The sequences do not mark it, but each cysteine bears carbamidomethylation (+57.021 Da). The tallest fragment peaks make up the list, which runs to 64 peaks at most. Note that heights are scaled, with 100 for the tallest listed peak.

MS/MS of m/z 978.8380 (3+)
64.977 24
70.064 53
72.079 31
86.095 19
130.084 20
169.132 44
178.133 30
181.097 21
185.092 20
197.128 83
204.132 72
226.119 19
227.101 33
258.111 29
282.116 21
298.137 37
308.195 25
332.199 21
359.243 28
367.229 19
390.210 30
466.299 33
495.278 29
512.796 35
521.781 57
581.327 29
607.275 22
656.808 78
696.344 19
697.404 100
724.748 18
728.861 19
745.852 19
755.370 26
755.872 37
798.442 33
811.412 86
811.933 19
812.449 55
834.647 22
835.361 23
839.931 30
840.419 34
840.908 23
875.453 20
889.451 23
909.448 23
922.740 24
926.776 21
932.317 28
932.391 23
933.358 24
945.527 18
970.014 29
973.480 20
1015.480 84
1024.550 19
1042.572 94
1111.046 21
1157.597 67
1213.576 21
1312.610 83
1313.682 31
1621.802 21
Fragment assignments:
70.06  imm P
72.08  imm V
86.10  imm L/I
130.08  y1-NH3
169.13  internal PV-CO
197.13  internal PV
204.13  y2
227.10  internal PE
282.12  internal GHS
298.14  internal PEA
308.20  internal PPL
367.23  internal PVIG
390.21  y3
466.30  internal PVIGV
521.78  y9^2+
581.33  internal PVIGVD
656.81  b12^2+
696.34  b13-H2O^2+
697.40  y6
745.85  b14-H2O^2+
798.44  y7
811.41  b15^2+
811.93  y15^2+
839.93  b16^2+
889.45  b17^2+
945.53  y8
1015.48  b9
1024.55  y9-H2O
1042.57  y9
1111.05  b21-NH3^2+
1157.60  y10
1312.61  b12
1313.68  y12
1621.80  b15
Peptide call: LYQTGHSLDPEAPVIGVDPFTPPLWGK (confidence 90%)
Modifications: none | Precursor error: -1.4 ppm | Explained intensity: 65% | Bonds covered: 11 of 26 | Order taken from the database: L1-D9, P10-A12, P13-I15, P22-L24, G26-K27

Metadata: The material is from Haloferax mediterranei ATCC 33500. Sample details: strain: R-4 (ATCC 33500); material: membrane fraction (detergent micelles); genotype: wild type; treatment: anaerobic with 50 mM nitrate (denitrifying); time: 6 days anaerobic incubation; medium: 20% salt water with 0.5% yeast extract; extract: Triton X-100 solubilised membrane proteins; method: reversed-phase peptide LC, positive ESI QTOF, Auto MS/MS. Proteolysis: trypsin. Fragmented by CID.